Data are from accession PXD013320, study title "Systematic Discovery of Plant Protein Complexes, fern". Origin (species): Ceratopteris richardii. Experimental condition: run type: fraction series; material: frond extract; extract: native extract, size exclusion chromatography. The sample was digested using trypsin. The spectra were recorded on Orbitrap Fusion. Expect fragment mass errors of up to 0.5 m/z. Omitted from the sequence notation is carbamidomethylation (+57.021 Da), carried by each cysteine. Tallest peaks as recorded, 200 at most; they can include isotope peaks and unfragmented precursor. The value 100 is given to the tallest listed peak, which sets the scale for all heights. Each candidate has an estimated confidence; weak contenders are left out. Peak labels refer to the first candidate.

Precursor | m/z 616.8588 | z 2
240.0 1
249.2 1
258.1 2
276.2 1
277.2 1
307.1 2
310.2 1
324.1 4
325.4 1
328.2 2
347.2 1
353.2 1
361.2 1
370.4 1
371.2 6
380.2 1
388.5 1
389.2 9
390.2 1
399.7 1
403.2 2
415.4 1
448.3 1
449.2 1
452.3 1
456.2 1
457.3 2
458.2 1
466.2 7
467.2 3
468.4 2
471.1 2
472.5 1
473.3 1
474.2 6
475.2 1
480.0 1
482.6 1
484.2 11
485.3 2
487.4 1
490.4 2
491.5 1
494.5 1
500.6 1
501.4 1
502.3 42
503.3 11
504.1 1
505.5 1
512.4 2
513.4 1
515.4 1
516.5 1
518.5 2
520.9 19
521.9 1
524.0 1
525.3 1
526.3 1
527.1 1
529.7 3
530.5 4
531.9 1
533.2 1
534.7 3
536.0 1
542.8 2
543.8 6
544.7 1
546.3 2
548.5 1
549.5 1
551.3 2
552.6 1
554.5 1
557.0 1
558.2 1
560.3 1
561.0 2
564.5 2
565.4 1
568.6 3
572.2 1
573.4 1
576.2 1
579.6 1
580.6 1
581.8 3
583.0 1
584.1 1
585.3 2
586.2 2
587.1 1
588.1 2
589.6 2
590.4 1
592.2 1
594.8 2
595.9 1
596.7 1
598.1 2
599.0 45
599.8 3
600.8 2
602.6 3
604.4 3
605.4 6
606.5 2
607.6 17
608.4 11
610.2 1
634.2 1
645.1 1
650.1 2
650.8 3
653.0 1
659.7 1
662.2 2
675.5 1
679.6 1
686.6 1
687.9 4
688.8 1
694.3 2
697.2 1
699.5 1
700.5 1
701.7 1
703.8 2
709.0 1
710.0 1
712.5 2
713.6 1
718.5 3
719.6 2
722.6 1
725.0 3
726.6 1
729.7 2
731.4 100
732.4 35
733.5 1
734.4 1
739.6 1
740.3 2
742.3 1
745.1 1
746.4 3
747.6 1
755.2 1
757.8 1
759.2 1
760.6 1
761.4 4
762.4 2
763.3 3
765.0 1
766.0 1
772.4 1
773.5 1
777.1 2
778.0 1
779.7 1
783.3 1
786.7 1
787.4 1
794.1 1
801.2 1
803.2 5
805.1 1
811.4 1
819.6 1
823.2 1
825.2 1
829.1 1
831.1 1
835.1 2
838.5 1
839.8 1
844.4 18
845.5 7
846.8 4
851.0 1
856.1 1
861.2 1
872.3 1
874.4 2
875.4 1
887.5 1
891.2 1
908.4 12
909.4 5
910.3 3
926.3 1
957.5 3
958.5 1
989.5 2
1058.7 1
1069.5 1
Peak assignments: 731.4 y7, 844.4 y8, 957.5 y9, 389.2 b4, 502.3 b5, 520.9 y10-18^2, 371.2 b4-18, 484.2 b5-18, 474.2 a5, 607.6 precursor-18^2, 390.2 b4+i, 485.3 b5-18+i, 503.3 b5+i, 732.4 y7+i, 845.5 y8+i, 958.5 y9+i
Peptide: SSTLIPTSVSLK, probability 0.90
Explained intensity: 46%
Cleavages seen: 3 of 11
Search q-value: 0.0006
Order taken from the database: S1-T3, P6-K12